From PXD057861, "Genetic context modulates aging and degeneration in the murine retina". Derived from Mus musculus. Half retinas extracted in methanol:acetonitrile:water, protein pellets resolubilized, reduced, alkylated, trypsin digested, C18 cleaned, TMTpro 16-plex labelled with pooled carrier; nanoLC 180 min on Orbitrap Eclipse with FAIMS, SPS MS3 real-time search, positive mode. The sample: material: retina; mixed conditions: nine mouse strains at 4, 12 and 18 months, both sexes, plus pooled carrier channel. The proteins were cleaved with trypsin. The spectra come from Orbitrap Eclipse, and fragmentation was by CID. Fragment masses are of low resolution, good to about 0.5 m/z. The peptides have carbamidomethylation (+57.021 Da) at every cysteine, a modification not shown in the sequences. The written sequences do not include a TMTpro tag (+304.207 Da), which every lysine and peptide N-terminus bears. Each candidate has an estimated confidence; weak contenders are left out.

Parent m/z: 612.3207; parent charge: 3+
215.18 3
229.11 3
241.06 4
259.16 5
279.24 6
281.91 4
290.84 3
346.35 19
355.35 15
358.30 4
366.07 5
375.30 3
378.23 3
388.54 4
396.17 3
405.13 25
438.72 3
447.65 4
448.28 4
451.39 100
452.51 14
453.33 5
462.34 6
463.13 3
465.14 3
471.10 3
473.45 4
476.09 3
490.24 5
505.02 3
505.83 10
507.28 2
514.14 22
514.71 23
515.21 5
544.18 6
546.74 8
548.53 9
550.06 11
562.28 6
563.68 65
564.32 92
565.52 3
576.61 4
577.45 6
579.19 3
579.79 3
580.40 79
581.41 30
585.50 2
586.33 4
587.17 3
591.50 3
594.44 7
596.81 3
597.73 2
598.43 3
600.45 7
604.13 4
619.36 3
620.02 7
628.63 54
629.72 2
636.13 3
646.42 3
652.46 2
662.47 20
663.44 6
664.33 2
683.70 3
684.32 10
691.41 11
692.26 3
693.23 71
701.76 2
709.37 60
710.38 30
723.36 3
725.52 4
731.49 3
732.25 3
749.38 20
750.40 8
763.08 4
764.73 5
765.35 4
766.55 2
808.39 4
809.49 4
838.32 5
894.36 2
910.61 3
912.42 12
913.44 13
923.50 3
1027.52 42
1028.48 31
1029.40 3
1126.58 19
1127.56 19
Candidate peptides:
* NGWSYDVEEK [very strong, 99%]
Modifications: only the fixed ones
Chemical formula: C70[13C]14H125N15[15N]4O26
Monoisotopic mass: 1833.9394 Da
Mass error: +0.5 ppm
Intensity explained: 60%
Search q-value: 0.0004
Taxon: Mus musculus
Observed mass: 1833.940 Da
Annotation: 451.39 (y1); 580.40 (y2); 693.23 (b9 2+); 563.68 (b7 2+); 709.37 (y3); 628.63 (b8 2+); 1027.52 (b6); 1028.48 (b6 isotope); 710.38 (y3 isotope); 581.41 (y2 isotope); 514.71 (b6 2+); 662.47 (b3); 749.38 (b4); 1126.58 (b7); 355.35 (y3 2+); 452.51 (y1 isotope); 912.42 (b5); 691.41 (y3-H2O); 750.40 (b4 isotope); 663.44 (b3 isotope); 923.50 (y5); 692.26 (y3-H2O isotope)